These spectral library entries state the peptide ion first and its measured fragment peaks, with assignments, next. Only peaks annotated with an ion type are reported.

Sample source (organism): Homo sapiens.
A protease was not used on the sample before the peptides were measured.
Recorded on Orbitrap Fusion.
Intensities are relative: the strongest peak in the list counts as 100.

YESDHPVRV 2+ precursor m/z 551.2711
102.054 3 E immonium
110.071 14 H immonium
136.076 58 Y immonium
257.160 2 y2-NH3
265.118 44 a2
274.187 7 y2
293.114 16 b2
304.188 13 y5^2
322.115 3 internal SDH-H2O
340.125 6 internal SDH
353.229 3 internal PVR
361.701 2 y6^2
373.256 3 y3
380.146 2 b3
396.209 5 y7-H2O^2
405.217 11 y7^2
453.284 7 y4-NH3
460.732 8 y8-H2O^2
469.738 7 y8^2
470.308 100 y4
490.290 1 internal HPVR
542.265 2 parent-H2O^2
590.342 4 y5-NH3
604.236 11 a5
607.368 97 y5
632.233 9 b5
705.363 2 y6-NH3
722.395 11 y6
791.418 2 y7-H2O
792.402 6 y7-NH3
809.426 61 y7
920.461 4 y8-H2O
921.451 2 y8-NH3
938.472 20 y8
966.445 4 b8-H2O
984.452 8 b8
1101.529 21 parent
ID confidence: very strong, 99%